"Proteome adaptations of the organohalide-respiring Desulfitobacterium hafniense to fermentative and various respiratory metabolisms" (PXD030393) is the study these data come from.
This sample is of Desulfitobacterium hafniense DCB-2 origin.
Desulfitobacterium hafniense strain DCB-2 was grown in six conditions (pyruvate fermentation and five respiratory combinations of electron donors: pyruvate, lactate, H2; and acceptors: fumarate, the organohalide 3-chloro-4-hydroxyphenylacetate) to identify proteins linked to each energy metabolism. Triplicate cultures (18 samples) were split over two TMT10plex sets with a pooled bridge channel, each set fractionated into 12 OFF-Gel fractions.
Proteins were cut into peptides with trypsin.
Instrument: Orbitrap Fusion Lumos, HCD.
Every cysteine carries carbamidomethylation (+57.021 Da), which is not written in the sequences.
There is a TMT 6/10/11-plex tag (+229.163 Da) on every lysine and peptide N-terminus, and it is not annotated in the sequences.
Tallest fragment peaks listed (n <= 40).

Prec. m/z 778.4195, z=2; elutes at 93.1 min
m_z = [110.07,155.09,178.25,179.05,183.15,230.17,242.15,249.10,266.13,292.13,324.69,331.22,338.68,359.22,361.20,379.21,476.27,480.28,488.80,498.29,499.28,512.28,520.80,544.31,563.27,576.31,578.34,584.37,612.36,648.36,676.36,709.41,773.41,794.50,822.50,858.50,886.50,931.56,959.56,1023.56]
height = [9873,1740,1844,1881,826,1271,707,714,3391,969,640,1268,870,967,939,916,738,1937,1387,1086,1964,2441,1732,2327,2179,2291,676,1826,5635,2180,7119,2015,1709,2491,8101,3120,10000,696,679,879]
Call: EM[Oxidation]GLPIHQLIC
Match confidence: confident, 99%
Modified residues: oxidation on M2; Chemical formula: C65[13C]4H115N16[15N]O19S2; Calculated monoisotopic mass: 1554.8101 Da; Mass error: +9.2 ppm; Share of listed intensity explained: 77%; Cleavages seen: 9 of 10; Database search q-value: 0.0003; Protein match: Threonine synthase (Dhaf_3053, B8G015); Residues: 276-286; Organism: Desulfitobacterium hafniense; Neutral mass: 1554.824 Da; Peptide ends: one end was not made by the enzyme; Order not fixed by the main ion series: M2-G3
Fragment matches:
immonium H: 110.07
y(1): 179.05
whole tag: 230.17
internal QL: 242.15
internal HQ: 266.13
y(2): 292.13
a(1): 331.22
b(1): 359.22
internal IHQ: 379.21
internal PIHQ: 476.27
b(3)-CH4SO: 499.28
b(7)(2+): 512.28
b(3): 563.27
b(8)(2+): 576.31
b(4)-CH4SO: 612.36
a(4): 648.36
b(4): 676.36
b(5)-CH4SO: 709.41
b(5): 773.41
b(6)-CH4SO: 822.50
a(6): 858.50
b(6): 886.50
b(7)-CH4SO: 959.56
b(7): 1023.56